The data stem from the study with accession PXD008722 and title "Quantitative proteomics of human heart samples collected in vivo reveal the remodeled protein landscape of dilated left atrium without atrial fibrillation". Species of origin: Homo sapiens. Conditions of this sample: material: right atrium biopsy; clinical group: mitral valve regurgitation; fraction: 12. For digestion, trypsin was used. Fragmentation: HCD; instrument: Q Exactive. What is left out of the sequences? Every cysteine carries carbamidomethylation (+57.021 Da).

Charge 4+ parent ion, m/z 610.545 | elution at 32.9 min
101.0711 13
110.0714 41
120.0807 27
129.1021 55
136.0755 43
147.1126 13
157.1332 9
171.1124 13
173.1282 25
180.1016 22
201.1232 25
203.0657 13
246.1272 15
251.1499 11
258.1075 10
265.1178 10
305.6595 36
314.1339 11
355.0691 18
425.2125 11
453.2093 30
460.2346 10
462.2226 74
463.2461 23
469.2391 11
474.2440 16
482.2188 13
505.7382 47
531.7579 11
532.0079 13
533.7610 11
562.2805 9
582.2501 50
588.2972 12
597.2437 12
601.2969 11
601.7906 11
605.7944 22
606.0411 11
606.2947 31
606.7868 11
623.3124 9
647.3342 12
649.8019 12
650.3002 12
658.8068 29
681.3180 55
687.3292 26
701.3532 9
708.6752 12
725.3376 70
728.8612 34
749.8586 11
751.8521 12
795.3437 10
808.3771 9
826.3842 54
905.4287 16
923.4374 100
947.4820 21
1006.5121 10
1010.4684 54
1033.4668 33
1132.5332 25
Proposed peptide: SDLHEVKQEYSISPTDFCRK 0.99
Mods: only the fixed ones
Calculated mass: 2438.1536 Da
Bonds covered: 16 of 19
From protein: Mitochondrial Rho GTPase 1 (RHOT1, Q8IXI2)
Species: Homo sapiens
Precursor neutral mass: 2438.151 Da
Order taken from the database: S1-D2, K7-Q8, C18-R19
Matched peaks:
101.0711 13 immonium Q
110.0714 41 immonium H
120.0807 27 immonium F
129.1021 55 y1-H2O
136.0755 43 immonium Y
147.1126 13 y1
157.1332 9 ?
171.1124 13 ?
173.1282 25 int SI-CO
180.1016 22 ?
201.1232 25 int SI
203.0657 13 b2
246.1272 15 ?
251.1499 11 int LH
258.1075 10 int QE
265.1178 10 ?
305.6595 36 y4++
314.1339 11 int PTD
355.0691 18 ?
425.2125 11 a4
453.2093 30 b4
460.2346 10 b8-H2O++
462.2226 74 y7++
463.2461 23 y3
469.2391 11 b8++
474.2440 16 ?
482.2188 13 ?
505.7382 47 y8++
531.7579 11 y17++++
532.0079 13 y17++++ isotope
533.7610 11 b9++
562.2805 9 y9++
582.2501 50 b5
588.2972 12 ?
597.2437 12 ?
601.2969 11 ?
601.7906 11 ?
605.7944 22 y10++
606.0411 11 parent-H2O++++
606.2947 31 parent-H2O++++ isotope
606.7868 11 ?
623.3124 9 ?
647.3342 12 ?
649.8019 12 b11-H2O++
650.3002 12 b11-NH3++
658.8068 29 b11++
681.3180 55 b6
687.3292 26 y11++
701.3532 9 ?
708.6752 12 y17+++
725.3376 70 y5
728.8612 34 ?
749.8586 11 b13-H2O++
751.8521 12 y12++
795.3437 10 ?
808.3771 9 y6-H2O
826.3842 54 y6
905.4287 16 y7-H2O
923.4374 100 y7
947.4820 21 ?
1006.5121 10 ?
1010.4684 54 y8
1033.4668 33 ?
1132.5332 25 ?